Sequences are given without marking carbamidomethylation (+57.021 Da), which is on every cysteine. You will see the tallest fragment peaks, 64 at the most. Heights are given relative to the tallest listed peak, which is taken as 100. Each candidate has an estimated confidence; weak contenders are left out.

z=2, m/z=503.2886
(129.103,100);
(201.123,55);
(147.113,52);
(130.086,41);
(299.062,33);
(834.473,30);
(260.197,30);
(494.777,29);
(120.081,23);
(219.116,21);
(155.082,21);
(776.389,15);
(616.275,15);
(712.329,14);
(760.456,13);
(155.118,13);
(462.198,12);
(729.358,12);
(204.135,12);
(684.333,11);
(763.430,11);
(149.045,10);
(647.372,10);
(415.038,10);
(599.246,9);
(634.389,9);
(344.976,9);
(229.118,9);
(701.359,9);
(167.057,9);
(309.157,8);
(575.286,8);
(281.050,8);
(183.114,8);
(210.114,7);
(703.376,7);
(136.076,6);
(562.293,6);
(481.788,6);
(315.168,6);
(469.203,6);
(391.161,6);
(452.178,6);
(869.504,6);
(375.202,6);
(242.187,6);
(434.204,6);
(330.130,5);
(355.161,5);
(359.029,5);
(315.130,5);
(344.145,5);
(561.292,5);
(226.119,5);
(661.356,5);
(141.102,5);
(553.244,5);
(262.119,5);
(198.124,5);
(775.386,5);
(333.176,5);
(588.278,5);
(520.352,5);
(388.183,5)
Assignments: 129.10 y1-18, 147.11 y1, 130.09 y1-17, 834.47 y7, 260.20 y2, 494.78 precursor-17^2, 120.08 imm F, 616.28 b5-17, 462.20 AENF internal, 729.36 b6-17, 763.43 y6, 634.39 y5, 469.20 b4-17, 391.16 ENF internal, 375.20 NFI internal, 242.19 y2-18, 355.16 b3-17, 315.13 AEN internal, 226.12 b2-17, 520.35 y4
Proposed peptide: [Carbamyl]-KAENFIIK (probable)
PTMs: carbamylation on the N-terminus; Chemical formula: C46H76N12O13; Calculated monoisotopic mass: 1004.5655 Da; Bonds covered: 6 of 7; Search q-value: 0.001; Source protein: Spore coat protein (sipL, Q181G7); Protein positions: 441-448; Taxon: Clostridioides difficile; Measured neutral mass: 1004.563 Da; Order not fixed by the main ion series: F5-I6

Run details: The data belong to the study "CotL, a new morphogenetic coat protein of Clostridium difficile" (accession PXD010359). The sample comes from Clostridioides difficile 630. Sample details: strain: 630; material: spores; extract: total spore proteins, urea 8 M. Proteolytic enzyme: trypsin. Instrument used: Q Exactive HF. Fragmentation used: HCD.